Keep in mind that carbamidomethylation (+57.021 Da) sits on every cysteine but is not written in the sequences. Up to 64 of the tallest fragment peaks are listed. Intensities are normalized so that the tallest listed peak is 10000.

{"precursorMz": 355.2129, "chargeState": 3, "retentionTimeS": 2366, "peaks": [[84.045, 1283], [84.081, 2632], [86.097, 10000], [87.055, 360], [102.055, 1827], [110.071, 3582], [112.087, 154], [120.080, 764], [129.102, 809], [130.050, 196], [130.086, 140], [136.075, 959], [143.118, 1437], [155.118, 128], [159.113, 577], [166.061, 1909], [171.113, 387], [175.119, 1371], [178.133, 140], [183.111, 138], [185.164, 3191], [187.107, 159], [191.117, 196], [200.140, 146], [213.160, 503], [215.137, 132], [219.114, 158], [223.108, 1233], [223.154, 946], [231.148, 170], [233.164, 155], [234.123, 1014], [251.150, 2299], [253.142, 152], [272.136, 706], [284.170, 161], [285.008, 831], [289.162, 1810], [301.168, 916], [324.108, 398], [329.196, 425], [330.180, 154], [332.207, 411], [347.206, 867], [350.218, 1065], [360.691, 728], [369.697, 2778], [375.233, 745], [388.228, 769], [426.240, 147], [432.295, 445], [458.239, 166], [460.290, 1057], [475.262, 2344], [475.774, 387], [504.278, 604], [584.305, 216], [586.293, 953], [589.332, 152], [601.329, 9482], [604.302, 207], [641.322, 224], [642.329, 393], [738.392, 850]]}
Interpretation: LVIHPETVR
Certainty: near certain
Other possibilities: none
Modified residues: none
Theoretical neutral mass: 1062.6186 Da
Error: -1.6 ppm
Backbone bonds with an ion: 7 of 8
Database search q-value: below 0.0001
Protein: Pyridoxamine 5'-phosphate oxidase (RAM_14620, A0A9R0NVI1)
Residues: 122-130
Precursor neutral mass: 1062.617 Da
Residues whose order the peaks leave open: T7-V8
Peak identities: {"175.119": "y1", "375.233": "y3", "504.278": "y4", "601.329": "y5", "301.168": "y5^2", "738.392": "y6", "369.697": "y6^2", "426.240": "y7^2", "475.774": "y8^2", "213.160": "b2", "584.305": "y5-NH3", "360.691": "y6-H2O^2", "185.164": "a2", "223.154": "internal IH-CO", "251.150": "internal IH", "350.218": "internal VIH", "84.045": "imm. E-H2O", "86.097": "imm. L/I", "102.055": "imm. E", "110.071": "imm. H", "112.087": "imm. R-NH3"}

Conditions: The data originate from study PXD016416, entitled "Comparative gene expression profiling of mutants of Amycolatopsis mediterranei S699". Source organism: Amycolatopsis mediterranei S699. The sample: material: cells. Digestion of the proteins employed trypsin. MS instrument: Q Exactive.